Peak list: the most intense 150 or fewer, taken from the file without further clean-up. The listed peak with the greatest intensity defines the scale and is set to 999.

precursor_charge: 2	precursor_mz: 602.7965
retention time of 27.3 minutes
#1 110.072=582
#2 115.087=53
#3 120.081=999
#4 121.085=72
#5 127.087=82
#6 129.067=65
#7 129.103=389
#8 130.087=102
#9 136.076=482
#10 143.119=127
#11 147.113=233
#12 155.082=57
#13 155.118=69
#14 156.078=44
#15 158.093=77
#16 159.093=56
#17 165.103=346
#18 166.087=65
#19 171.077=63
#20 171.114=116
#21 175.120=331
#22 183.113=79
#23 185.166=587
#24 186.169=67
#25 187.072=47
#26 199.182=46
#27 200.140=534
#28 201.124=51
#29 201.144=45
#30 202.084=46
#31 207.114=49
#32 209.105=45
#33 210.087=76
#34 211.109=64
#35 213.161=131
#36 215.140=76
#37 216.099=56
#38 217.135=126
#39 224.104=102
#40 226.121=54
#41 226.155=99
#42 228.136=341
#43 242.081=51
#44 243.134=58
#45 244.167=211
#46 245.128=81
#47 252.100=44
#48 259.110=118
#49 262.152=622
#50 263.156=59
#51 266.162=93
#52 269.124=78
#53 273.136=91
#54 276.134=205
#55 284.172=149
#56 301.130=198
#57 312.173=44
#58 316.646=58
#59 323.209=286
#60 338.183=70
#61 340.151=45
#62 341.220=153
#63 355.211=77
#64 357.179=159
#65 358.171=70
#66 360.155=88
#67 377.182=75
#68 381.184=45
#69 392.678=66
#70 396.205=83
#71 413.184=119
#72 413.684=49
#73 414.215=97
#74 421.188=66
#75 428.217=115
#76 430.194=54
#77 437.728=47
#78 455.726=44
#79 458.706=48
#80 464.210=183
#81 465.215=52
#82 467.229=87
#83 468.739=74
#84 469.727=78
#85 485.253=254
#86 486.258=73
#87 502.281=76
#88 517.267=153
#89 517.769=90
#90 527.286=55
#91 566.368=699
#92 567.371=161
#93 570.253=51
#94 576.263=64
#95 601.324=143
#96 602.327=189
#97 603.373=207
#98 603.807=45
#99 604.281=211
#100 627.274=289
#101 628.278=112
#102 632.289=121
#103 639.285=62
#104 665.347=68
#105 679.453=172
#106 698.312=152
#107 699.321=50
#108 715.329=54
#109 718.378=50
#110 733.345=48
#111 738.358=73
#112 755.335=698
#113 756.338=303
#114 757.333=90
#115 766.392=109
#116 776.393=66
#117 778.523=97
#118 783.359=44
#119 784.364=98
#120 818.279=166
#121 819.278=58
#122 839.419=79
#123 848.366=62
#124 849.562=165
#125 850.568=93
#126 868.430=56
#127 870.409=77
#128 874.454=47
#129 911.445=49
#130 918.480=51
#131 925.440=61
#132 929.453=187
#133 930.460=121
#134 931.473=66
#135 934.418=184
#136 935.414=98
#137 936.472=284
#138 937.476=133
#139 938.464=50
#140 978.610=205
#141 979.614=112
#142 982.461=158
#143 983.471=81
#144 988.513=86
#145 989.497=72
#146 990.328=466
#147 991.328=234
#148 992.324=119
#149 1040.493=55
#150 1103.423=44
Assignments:
y1 147.113
y2 284.172
y3 355.211
y4 502.281
y5 665.347
y6 766.392
y7 929.453
b2 276.134
y1-H2O 129.103
y1-NH3 130.087
y2-H2O 266.162
y3-NH3 338.183
y4-NH3 485.253
y4-NH3++ 243.134
y7-H2O 911.445
y8-NH3 1040.493
b2-NH3 259.110
b3-H2O 421.188
imm H 110.072
imm F 120.081
imm Y 136.076
imm F 13C 121.085
y4-NH3 13C 486.258
y7 13C 930.460
Proposed sequence: FQYTYFAHK (0.90)
Modified residues: none
Molecular formula: C60H77N13O14
Precursor error: +5.9 ppm
Intensity explained: 23%
Observed mass: 1203.578 Da
Residues the ladder does not order: F1-Q2

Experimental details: Digestion: trypsin. For these spectra the fragmentation method was HCD.